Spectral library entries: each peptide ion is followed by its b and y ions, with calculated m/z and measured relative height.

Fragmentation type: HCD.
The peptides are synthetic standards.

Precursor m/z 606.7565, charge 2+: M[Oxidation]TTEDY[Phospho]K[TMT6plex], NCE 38
mz=249.090 int=0.76 b2
mz=350.138 int=0.08 b3
mz=376.276 int=0.60 y1
mz=432.191 int=0.09 y4++
mz=482.715 int=0.09 y5++
mz=619.305 int=0.81 y2
mz=734.332 int=1.00 y3
mz=863.375 int=0.23 y4
mz=964.423 int=0.58 y5
mz=1065.470 int=0.10 y6

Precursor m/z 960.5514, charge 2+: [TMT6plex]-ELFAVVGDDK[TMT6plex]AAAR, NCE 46
mz=175.119 int=0.26 y1
mz=246.156 int=0.04 y2
mz=317.193 int=0.05 y3
mz=359.213 int=1.00 b1
mz=388.230 int=0.08 y4
mz=472.297 int=0.50 b2
mz=619.365 int=0.42 b3
mz=690.402 int=0.33 b4
mz=745.488 int=0.37 y5
mz=789.471 int=0.13 b5
mz=860.515 int=0.20 y6
mz=888.539 int=0.02 b6
mz=1032.564 int=0.02 y8
mz=1131.632 int=0.04 y9
mz=1175.615 int=0.03 b9

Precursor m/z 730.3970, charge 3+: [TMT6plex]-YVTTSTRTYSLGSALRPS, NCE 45
mz=106.050 int=0.01 y1
mz=203.103 int=1.00 y2
mz=272.166 int=0.02 y5++
mz=359.204 int=0.10 y3
mz=393.234 int=0.70 b1
mz=472.288 int=0.15 y4
mz=492.302 int=0.37 b2
mz=519.793 int=0.05 b7++
mz=543.325 int=0.05 y5
mz=570.317 int=0.02 b8++
mz=593.350 int=0.26 b3
mz=630.357 int=0.07 y6
mz=651.848 int=0.02 b9++
mz=687.378 int=0.24 y7
mz=694.397 int=0.21 b4
mz=695.364 int=0.12 b10++
mz=748.397 int=0.02 y14++
mz=751.906 int=0.03 b11++
mz=780.417 int=0.12 b12++
mz=781.429 int=0.14 b5
mz=800.462 int=0.12 y8
mz=823.933 int=0.13 b13++
mz=849.444 int=0.02 y16++
mz=859.452 int=0.04 b14++
mz=882.477 int=0.06 b6
mz=887.495 int=0.16 y9
mz=1050.558 int=0.10 y10
mz=1151.605 int=0.09 y11

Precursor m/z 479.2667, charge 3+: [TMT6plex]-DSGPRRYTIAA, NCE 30
mz=161.092 int=0.14 y2
mz=345.197 int=0.59 b1
mz=371.706 int=0.01 b5++
mz=449.756 int=0.03 b6++
mz=474.275 int=0.03 y8++
mz=489.251 int=0.02 b3
mz=502.785 int=0.02 y9++
mz=531.288 int=0.01 b7++
mz=538.287 int=0.01 y5
mz=546.301 int=1.00 y10++
mz=638.354 int=0.01 b9++

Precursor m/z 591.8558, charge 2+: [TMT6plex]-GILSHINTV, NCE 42
mz=110.071 int=0.99 Imm-H
mz=219.134 int=0.05 y2
mz=287.192 int=0.06 b1
mz=369.229 int=0.30 b5++
mz=400.276 int=0.23 b2
mz=425.771 int=0.03 b6++
mz=482.793 int=0.05 b7++
mz=513.360 int=0.38 b3
mz=600.392 int=1.00 b4
mz=737.451 int=0.16 b5

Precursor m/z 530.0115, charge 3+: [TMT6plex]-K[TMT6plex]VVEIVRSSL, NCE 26
mz=132.102 int=0.22 y1
mz=219.134 int=0.22 y2
mz=294.218 int=0.65 b1++
mz=343.752 int=0.82 b2++
mz=393.286 int=0.89 b3++
mz=457.807 int=1.00 b4++
mz=462.267 int=0.07 y4
mz=501.303 int=0.05 y9++
mz=514.349 int=0.96 b5++
mz=561.336 int=0.15 y5
mz=563.884 int=0.64 b6++
mz=674.420 int=0.27 y6
mz=803.462 int=0.43 y7
mz=902.531 int=0.24 y8
mz=1001.599 int=0.20 y9

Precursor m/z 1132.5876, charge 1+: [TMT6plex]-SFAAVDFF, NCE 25
mz=317.202 int=0.08 b1
mz=464.271 int=0.14 b2
mz=535.308 int=0.29 b3
mz=606.345 int=0.50 b4
mz=705.413 int=0.60 b5
mz=816.393 int=0.01 y7
mz=820.440 int=1.00 b6
mz=967.509 int=0.35 b7